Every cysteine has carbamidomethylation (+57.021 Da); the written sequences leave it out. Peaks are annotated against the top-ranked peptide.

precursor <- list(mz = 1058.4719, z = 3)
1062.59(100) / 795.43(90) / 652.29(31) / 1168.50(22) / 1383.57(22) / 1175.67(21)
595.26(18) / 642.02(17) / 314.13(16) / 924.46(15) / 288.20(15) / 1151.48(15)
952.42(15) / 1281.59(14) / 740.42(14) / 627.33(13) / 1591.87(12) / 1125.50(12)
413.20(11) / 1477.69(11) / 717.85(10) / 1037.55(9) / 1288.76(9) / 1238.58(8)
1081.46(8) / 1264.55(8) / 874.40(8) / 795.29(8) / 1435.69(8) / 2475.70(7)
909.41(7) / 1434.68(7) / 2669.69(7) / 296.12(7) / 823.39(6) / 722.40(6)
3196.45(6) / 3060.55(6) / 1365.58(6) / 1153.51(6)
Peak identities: {"y4": 595.26, "y5": 652.29, "y6": 823.39, "y7": 952.42, "y8": 1081.46, "y9": 1168.50, "y10": 1281.59, "y12": 1477.69, "b13": 1383.57, "y9-17": 1151.48, "y10-17": 1264.55, "b13-18": 1365.58, "internal DPT-18": 296.12, "internal DPT": 314.13, "internal VPDT": 413.20}
Proposed sequence: MGFGPDPTFSSCVPDTPVISEEK[+43.0058]GPCYR
Confidence: 0.40
Also possible: -
Measured neutral mass: 3172.394 Da

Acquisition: Derived from Canis lupus lupus. The study tests whether an injectable silk fibroin hydrogel containing magnetic nanohydroxyapatite and/or osteogenic growth peptide promotes osteogenic differentiation of canine periodontal ligament stem cells. Proteomics of cells cultured with the different hydrogel formulations was used to identify the signalling pathways involved. Recorded for this sample: material: periodontal ligament stem cells. Enzymatic digestion was performed using trypsin. MS/MS acquired on Q Exactive.